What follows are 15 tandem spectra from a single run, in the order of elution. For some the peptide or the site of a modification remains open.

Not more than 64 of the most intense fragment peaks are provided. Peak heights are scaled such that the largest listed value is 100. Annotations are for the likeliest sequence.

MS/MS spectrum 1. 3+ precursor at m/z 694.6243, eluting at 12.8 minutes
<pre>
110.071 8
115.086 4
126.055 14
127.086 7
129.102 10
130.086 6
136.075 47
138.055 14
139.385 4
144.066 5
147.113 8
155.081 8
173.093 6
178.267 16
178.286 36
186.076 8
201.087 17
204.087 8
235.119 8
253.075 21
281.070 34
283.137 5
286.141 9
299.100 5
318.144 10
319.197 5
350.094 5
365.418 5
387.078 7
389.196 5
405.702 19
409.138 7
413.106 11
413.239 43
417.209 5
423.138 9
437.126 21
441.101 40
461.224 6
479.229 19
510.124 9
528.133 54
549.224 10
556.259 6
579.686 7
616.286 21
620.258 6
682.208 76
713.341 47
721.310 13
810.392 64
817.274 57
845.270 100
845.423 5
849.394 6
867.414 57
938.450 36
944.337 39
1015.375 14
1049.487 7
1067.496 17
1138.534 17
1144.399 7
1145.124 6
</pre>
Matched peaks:
m/z 147.113: y1 +K
m/z 319.197: y3 +TA
m/z 479.229: y4 +C[+57.0215]
m/z 616.286: y5 +H
m/z 713.341: y6 +P
m/z 810.392: y7 +P
m/z 405.702: y7 2+
m/z 867.414: y8 +G
m/z 938.450: y9 +A
m/z 1067.496: y10 +E
m/z 1138.534: y11 +A
m/z 281.070: b2 +C[+39.9949]H
m/z 441.101: b3 +C[+57.0215]
m/z 528.133: b4 +S
m/z 682.208: b6 +PG
m/z 845.270: b7 +Y
m/z 423.138: b7 2+
m/z 944.337: b8 +V
m/z 1015.375: b9 +A
m/z 129.102: y1-H2O
m/z 130.086: y1-NH3
m/z 1049.487: y10-H2O
m/z 510.124: b4-H2O
m/z 253.075: a2
m/z 413.106: a3
m/z 817.274: a7
m/z 127.086: int PG-CO
m/z 155.081: int PG
m/z 173.093: int TA
m/z 201.087: int AE
m/z 235.119: int PH
m/z 318.144: int PGY
m/z 389.196: int GPPH
m/z 110.071: Imm-H
m/z 136.075: Imm-Y
Candidate peptides:
1) C[+39.9949]HC[+57.0215]SPGYVAEAGPPHC[+57.0215]TAK, 75%

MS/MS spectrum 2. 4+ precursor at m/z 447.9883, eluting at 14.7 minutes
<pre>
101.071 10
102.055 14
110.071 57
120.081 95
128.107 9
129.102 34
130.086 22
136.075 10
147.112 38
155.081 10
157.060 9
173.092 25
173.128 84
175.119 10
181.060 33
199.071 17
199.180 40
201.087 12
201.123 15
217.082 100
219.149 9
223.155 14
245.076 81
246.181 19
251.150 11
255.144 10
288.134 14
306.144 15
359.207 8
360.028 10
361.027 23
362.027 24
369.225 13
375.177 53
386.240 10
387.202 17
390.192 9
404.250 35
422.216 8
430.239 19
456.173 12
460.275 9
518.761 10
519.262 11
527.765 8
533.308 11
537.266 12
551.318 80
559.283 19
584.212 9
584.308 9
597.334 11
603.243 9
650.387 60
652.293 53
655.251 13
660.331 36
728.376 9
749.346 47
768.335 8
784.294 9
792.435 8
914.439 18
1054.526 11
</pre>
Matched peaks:
m/z 175.119: y1 +R
m/z 430.239: y4 +SAP
m/z 559.283: y5 +E
m/z 660.331: y6 +T
m/z 1054.526: y10
m/z 527.765: y10 2+
m/z 584.308: y11 2+ +I
m/z 201.123: b2 +TV
m/z 255.144: y2-NH3
m/z 390.192: y7-H2O 2+
m/z 518.761: y10-H2O 2+
m/z 359.207: b8-H2O 2+
m/z 173.128: a2
m/z 102.055: Imm-E
m/z 110.071: Imm-H
m/z 519.262: y10-H2O 2+ isotope
Candidate peptides:
1) TVAGGVHISGLHTESAPR, 90%
Source protein: Fatty acid synthase (FASN, P49327)
Order taken from the database: T1-V2, A3-H7, S9-H12, S15-P17

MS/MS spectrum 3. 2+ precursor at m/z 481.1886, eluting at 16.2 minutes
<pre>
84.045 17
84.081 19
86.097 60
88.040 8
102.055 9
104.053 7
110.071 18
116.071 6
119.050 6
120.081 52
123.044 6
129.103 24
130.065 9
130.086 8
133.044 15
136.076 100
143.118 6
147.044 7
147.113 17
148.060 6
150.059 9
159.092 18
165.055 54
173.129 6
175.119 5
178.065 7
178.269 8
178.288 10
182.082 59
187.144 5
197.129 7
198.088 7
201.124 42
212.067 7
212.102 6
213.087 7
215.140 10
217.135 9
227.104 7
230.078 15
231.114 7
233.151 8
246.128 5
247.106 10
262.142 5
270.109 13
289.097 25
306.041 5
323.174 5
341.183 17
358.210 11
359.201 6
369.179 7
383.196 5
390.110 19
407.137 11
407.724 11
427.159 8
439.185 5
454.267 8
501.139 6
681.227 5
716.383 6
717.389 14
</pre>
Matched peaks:
m/z 182.082: y1 +Y
m/z 230.078: b2 +DN
m/z 390.110: b3 +C[+57.0215]
m/z 681.227: b5 +QY
m/z 212.067: b2-H2O
m/z 501.139: b4-NH3
m/z 88.040: a1
m/z 84.045: Imm-Q-NH3
m/z 133.044: Imm-C(cam)
m/z 136.076: Imm-Y
Candidate peptides:
1) DNC[+57.0215]QYVY, 25%

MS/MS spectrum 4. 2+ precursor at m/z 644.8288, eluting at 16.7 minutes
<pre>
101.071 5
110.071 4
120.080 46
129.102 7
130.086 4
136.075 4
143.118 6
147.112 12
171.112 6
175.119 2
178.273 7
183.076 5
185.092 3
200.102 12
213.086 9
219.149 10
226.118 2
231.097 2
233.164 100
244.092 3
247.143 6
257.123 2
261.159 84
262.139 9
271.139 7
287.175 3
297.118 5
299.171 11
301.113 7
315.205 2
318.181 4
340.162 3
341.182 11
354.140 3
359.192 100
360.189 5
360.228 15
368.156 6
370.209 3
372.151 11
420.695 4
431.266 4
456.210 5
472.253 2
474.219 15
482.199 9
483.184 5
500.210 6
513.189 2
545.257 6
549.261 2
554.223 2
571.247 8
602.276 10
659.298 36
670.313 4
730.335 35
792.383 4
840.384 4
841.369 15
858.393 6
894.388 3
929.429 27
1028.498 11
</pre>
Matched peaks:
m/z 147.112: y1 +K
m/z 262.139: y2 +D
m/z 359.192: y3 +P
m/z 474.219: y4 +D
m/z 545.257: y5 +A
m/z 602.276: y6 +G
m/z 659.298: y7 +G
m/z 730.335: y8 +A
m/z 858.393: y9 +Q
m/z 929.429: y10 +A
m/z 1028.498: y11 +V
m/z 261.159: b2 +LF
m/z 360.228: b3 +V
m/z 431.266: b4 +A
m/z 129.102: y1-H2O
m/z 130.086: y1-NH3
m/z 341.182: y3-H2O
m/z 456.210: y4-H2O
m/z 840.384: y9-H2O
m/z 841.369: y9-NH3
m/z 420.695: y9-H2O 2+
m/z 233.164: a2
m/z 143.118: int VA-CO
m/z 171.112: int VA
m/z 185.092: int DP-CO
m/z 200.102: int AQ
m/z 213.086: int DP
m/z 219.149: int FV-CO
m/z 244.092: int GAD
m/z 247.143: int FV
m/z 257.123: int QAG
m/z 271.139: int AQA
m/z 299.171: int VAQ
m/z 301.113: int GGAD
m/z 318.181: int FVA
m/z 370.209: int VAQA
m/z 101.071: Imm-Q
m/z 120.080: Imm-F
Candidate peptides:
1) LFVAQAGGADPDK, 99%
Source protein: Collagen alpha-1(XVIII) chain (COL18A1, P39060)
Order taken from the database: L1-F2

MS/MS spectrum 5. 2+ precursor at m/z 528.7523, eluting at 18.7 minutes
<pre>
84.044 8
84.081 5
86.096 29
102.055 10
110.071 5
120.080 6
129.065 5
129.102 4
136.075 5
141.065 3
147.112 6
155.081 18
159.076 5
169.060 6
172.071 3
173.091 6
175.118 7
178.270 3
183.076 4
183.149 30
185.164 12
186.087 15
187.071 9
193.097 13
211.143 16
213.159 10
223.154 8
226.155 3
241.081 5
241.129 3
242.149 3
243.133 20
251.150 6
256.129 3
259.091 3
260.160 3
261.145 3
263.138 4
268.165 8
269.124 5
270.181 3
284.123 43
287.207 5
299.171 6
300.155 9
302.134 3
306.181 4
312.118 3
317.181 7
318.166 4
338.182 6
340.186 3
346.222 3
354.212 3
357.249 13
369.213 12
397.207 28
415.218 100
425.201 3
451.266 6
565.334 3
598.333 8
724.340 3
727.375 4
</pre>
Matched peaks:
m/z 175.118: y1 +R
m/z 338.182: y2 +Y
m/z 451.266: y3 +L
m/z 598.333: y4 +F
m/z 727.375: y5 +E
m/z 183.076: b2-H2O
m/z 312.118: b3-H2O
m/z 102.055: a1
m/z 173.091: a2
m/z 302.134: a3
m/z 84.044: Imm-E-H2O
m/z 86.096: Imm-L/I
m/z 120.080: Imm-F
m/z 136.075: Imm-Y
Candidate peptides:
1) EAEEFLYR, 85%
Source protein: Proteasome activator complex subunit 2 (PSME2, Q9UL46)
Order taken from the database: E1-E3

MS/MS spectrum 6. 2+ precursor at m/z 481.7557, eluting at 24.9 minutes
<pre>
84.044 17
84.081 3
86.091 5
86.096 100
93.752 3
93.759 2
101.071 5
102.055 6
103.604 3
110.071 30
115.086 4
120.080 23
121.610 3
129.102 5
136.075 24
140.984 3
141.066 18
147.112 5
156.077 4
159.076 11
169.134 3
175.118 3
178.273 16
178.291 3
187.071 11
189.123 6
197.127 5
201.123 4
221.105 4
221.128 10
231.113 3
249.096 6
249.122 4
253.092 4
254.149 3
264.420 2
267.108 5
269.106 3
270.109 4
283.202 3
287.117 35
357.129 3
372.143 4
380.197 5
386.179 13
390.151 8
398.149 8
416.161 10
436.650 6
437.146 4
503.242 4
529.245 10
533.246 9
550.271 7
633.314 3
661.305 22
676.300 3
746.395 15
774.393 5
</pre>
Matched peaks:
m/z 189.123: y2 +IG
m/z 386.179: b3 +RND
m/z 533.246: b4 +F
m/z 661.305: b5 +Q
m/z 774.393: b6 +L
m/z 633.314: a5
m/z 746.395: a6
m/z 84.044: Imm-Q-NH3
m/z 86.096: Imm-L/I
m/z 101.071: Imm-Q
m/z 120.080: Imm-F
Candidate peptides:
1) RNDFQLIG, 35%

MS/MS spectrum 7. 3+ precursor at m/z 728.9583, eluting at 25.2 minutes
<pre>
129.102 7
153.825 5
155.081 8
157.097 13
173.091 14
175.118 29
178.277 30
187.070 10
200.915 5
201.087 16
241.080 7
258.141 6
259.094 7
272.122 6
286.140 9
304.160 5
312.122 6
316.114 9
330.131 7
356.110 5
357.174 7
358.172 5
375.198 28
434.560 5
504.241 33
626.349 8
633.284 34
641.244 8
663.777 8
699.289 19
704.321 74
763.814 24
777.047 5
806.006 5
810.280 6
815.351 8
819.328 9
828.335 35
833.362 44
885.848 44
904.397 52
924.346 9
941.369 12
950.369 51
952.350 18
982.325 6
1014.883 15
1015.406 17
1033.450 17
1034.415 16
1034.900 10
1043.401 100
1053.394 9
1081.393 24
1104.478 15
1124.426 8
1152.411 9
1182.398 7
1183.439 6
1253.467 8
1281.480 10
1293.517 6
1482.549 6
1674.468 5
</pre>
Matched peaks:
m/z 175.118: y1 +R
m/z 304.160: y2 +E
m/z 375.198: y3 +A
m/z 504.241: y4 +E
m/z 633.284: y5 +E
m/z 704.321: y6 +A
m/z 833.362: y7 +E
m/z 904.397: y8 +A
m/z 1033.450: y9 +E
m/z 1104.478: y10 +A
m/z 663.777: y12 2+ +AE[+21.9819]
m/z 699.289: y13 2+ +A
m/z 763.814: y14 2+ +E
m/z 828.335: y15 2+ +E
m/z 885.848: y16 2+ +D
m/z 950.369: y17 2+ +E
m/z 1014.883: y18 2+ +E
m/z 1043.401: y19 2+ +G
m/z 157.097: b2 +VG
m/z 286.140: b3 +E
m/z 1081.393: b10
m/z 1281.480: b12 +AE
m/z 358.172: y3-NH3
m/z 815.351: y7-H2O
m/z 819.328: y15-H2O 2+
m/z 941.369: y17-H2O 2+
m/z 1034.900: y19-NH3 2+
m/z 641.244: b6-H2O
m/z 129.102: a2
m/z 258.141: a3
m/z 1053.394: a10
m/z 173.091: int EA-CO
m/z 187.070: int GE
m/z 201.087: int EA
m/z 241.080: int EE-H2O
m/z 259.094: int EE
m/z 272.122: int EAA
m/z 316.114: int GEE
m/z 330.131: int EEA
Candidate peptides:
1) VGEEDEEAAEAEAEAEEAER, carrying a sodium ion in place of a proton (+21.982 Da) at an undetermined site, 90%
Source protein: Neurosecretory protein VGF (VGF, O15240)

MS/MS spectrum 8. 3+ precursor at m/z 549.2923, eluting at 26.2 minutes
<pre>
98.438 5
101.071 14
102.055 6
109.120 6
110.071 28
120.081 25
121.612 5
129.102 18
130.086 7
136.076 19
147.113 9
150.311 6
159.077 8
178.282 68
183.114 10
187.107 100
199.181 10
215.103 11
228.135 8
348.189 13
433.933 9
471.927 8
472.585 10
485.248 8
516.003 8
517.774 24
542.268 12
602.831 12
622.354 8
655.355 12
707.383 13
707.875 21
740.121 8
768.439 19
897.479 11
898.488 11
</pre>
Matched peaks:
m/z 147.113: y1 +K
m/z 348.189: y4 +GSG
m/z 485.248: y5 +H
m/z 542.268: y6 +G
m/z 655.355: y7 +L
m/z 768.439: y8 +L
m/z 897.479: y9 +E
m/z 517.774: y10 2+ +H
m/z 602.831: y12 2+ +GL
m/z 215.103: b2 +DV
m/z 129.102: y1-H2O
m/z 130.086: y1-NH3
m/z 707.383: y14-H2O 2+
m/z 707.875: y14-NH3 2+
m/z 187.107: a2
m/z 228.135: int VQ
m/z 101.071: Imm-Q
m/z 102.055: Imm-E
m/z 110.071: Imm-H
m/z 898.488: y9 isotope
Candidate peptides:
1) DVQVGLHELLGHGSGK, 99%
Source protein: Dipeptidyl peptidase 3 (DPP3, Q9NY33)
Order taken from the database: D1-V2, Q3-V4, G5-L6, G13-G15

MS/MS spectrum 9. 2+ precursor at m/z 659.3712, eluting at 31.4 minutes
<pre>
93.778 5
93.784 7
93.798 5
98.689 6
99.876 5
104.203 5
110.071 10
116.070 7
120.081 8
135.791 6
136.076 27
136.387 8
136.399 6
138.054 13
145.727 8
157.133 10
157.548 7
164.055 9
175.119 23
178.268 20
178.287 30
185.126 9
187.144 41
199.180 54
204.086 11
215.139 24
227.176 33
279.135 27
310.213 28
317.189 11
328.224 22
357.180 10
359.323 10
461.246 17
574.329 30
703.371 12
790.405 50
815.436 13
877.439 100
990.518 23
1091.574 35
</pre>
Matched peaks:
m/z 175.119: y1 +R
m/z 461.246: y4 +SQA
m/z 574.329: y5 +L
m/z 703.371: y6 +E
m/z 790.405: y7 +S
m/z 877.439: y8 +S
m/z 990.518: y9 +L
m/z 1091.574: y10 +T
m/z 227.176: b2 +LL
m/z 328.224: b3 +T
m/z 310.213: b3-H2O
m/z 199.180: a2
m/z 187.144: int LT-CO
m/z 215.139: int LT
Candidate peptides:
1) LLTLSSELSQAR, 99%
Source protein: Ezrin (EZR, P15311)
Order taken from the database: S9-A11

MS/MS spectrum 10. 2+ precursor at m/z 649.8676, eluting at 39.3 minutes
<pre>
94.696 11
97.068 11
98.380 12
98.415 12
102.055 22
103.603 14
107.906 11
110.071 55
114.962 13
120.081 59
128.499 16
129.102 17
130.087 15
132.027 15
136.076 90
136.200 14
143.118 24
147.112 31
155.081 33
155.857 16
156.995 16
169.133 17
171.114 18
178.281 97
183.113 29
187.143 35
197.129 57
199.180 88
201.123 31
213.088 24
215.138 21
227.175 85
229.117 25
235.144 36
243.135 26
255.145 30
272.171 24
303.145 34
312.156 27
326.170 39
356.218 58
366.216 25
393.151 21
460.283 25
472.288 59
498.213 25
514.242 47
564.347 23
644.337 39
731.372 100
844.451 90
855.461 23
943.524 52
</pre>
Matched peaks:
m/z 272.171: y2 +PR
m/z 472.288: y4 +SL
m/z 644.337: y6 +GD
m/z 731.372: y7 +S
m/z 844.451: y8 +L
m/z 943.524: y9 +V
m/z 227.175: b2 +LL
m/z 356.218: b3 +E
m/z 255.145: y2-NH3
m/z 199.180: a2
m/z 102.055: Imm-E
Candidate peptides:
1) LLEVLSGDSLPR, 99%
Source protein: Plectin (PLEC, Q15149)
Order taken from the database: G7-D8, S9-L10, P11-R12

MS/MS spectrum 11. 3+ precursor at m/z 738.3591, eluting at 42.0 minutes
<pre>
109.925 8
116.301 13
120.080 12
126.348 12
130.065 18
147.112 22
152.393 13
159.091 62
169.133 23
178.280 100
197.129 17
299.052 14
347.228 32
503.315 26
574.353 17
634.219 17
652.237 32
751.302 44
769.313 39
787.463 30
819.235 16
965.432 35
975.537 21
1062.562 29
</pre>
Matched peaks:
m/z 147.112: y1 +K
m/z 347.228: y3 +SL
m/z 503.315: y5 +GV
m/z 574.353: y6 +A
m/z 787.463: y8 +NV
m/z 975.537: y10 +GM
m/z 1062.562: y11 +S
m/z 769.313: b8
m/z 965.432: b10 +PV
m/z 652.237: b7-H2O
m/z 751.302: b8-H2O
m/z 169.133: int VP-CO
m/z 197.129: int VP
m/z 159.091: Imm-W
Candidate peptides:
1) GEHGDSSVPVWSGMNVAGVSLK, 90%
Source protein: L-lactate dehydrogenase A chain (LDHA, P00338)
Order taken from the database: G1-V8, P9-V10, G13-M14, N15-V16, G18-V19, S20-L21

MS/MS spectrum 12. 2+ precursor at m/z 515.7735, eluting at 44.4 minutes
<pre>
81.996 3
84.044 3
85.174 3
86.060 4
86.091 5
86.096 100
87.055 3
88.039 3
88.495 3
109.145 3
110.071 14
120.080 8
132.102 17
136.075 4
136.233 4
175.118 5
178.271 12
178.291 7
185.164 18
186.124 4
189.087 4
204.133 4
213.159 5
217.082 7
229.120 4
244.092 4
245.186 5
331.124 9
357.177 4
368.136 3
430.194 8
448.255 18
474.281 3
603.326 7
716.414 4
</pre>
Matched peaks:
m/z 132.102: y1 +L
m/z 245.186: y2 +L
m/z 217.082: b2 +SE
m/z 331.124: b3 +N
m/z 430.194: b4 +V
m/z 189.087: a2
m/z 229.120: int DL
m/z 244.092: int EN
m/z 357.177: int QDL
m/z 84.044: Imm-E-H2O
m/z 86.096: Imm-L/I
m/z 87.055: Imm-N
m/z 88.039: Imm-D
Candidate peptides:
1) SENVQDLLL, 98%
Order taken from the database: S1-E2, Q5-L7

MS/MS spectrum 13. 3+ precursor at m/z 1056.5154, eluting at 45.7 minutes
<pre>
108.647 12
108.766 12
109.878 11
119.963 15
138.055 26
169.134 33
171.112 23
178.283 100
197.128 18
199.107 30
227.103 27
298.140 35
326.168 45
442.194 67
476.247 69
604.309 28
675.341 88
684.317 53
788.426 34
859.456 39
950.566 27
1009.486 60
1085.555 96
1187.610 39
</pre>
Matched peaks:
m/z 476.247: y5
m/z 604.309: y6 +Q
m/z 675.341: y7 +A
m/z 788.426: y8 +I
m/z 859.456: y9 +A
m/z 1085.555: y11 +PE
m/z 197.128: b2 +PV
m/z 326.168: b3 +E
m/z 1009.486: b10
m/z 169.134: a2
m/z 171.112: int TP-CO
m/z 199.107: int TP
m/z 227.103: int EP
m/z 298.140: int EPA
m/z 442.194: int PTDQ
Candidate peptides:
1) PVEPAASDLEPFTPTDQSVTPEAIAQGGQSK, 90%
Source protein: Mediator of DNA damage checkpoint protein 1 (MDC1, Q14676)
Order taken from the database: P1-V2, P4-E10, P11-T20, P21-E22, G27-K31

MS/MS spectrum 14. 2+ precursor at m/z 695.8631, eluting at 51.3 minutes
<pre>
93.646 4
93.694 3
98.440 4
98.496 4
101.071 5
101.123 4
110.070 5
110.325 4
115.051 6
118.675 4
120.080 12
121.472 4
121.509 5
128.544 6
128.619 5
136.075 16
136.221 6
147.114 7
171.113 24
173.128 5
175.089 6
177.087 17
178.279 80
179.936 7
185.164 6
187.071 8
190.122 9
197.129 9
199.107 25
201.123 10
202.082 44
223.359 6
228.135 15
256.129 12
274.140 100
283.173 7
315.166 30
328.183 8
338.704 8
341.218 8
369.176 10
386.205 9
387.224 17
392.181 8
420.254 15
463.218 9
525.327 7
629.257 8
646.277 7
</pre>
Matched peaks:
m/z 177.087: y2 +TG
m/z 274.140: y3 +P
m/z 387.224: y4 +L
m/z 202.082: b2 +SN
m/z 315.166: b3 +L
m/z 386.205: b4 +A
m/z 256.129: y3-H2O
m/z 369.176: b4-NH3
m/z 646.277: b6-H2O
m/z 171.113: int PT-CO
m/z 199.107: int PT
m/z 228.135: int NL
m/z 341.218: int IVQ
m/z 392.181: int YDI
m/z 463.218: int LAYD
m/z 101.071: Imm-Q
m/z 136.075: Imm-Y
Candidate peptides:
1) SNLAYDIVQLPTG, 99%
Source protein: Heat shock 70 kDa protein 4 (HSPA4, P34932)
Order taken from the database: S1-N2, Y5-Q9, T12-G13

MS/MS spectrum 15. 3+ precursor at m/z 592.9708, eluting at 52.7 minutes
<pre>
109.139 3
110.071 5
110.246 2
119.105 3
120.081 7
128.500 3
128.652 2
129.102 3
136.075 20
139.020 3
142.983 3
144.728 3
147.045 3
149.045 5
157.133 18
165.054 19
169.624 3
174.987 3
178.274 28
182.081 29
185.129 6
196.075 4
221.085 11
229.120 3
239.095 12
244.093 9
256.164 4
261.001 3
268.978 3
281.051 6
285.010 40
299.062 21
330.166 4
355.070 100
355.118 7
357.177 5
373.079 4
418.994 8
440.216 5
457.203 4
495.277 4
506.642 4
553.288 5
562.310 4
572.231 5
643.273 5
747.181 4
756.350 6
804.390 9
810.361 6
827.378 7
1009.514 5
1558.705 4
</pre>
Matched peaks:
m/z 182.081: y1 +Y
m/z 185.129: b2 +AI
m/z 256.164: b3 +A
m/z 756.350: b8
m/z 827.378: b9 +A
m/z 810.361: b9-NH3
m/z 157.133: a2
m/z 244.093: int DAG
m/z 330.166: int TLD
m/z 357.177: int ADAV
m/z 136.075: Imm-Y
Candidate peptides:
1) AIAANEADAVTLDAGLVY, 90%
Source protein: Serotransferrin (TF, P02787)
Order taken from the database: A1-I2, A4-D8, V10-V17

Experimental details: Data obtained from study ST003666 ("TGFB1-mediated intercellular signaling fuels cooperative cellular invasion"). The sample comes from Homo sapiens. The study asks how leader and follower cell subpopulations, isolated from a collectively invading cancer cell population by image-guided selection (SaGA), communicate during cooperative invasion. Conditioned media from the two subpopulations were compared by label-free proteomics to define differences in their secreted proteins. Sample conditions: material: conditioned medium; strain: leader subpopulation. For digestion, trypsin was used. These are HCD spectra acquired on Thermo Orbitrap Fusion Lumos Tribrid.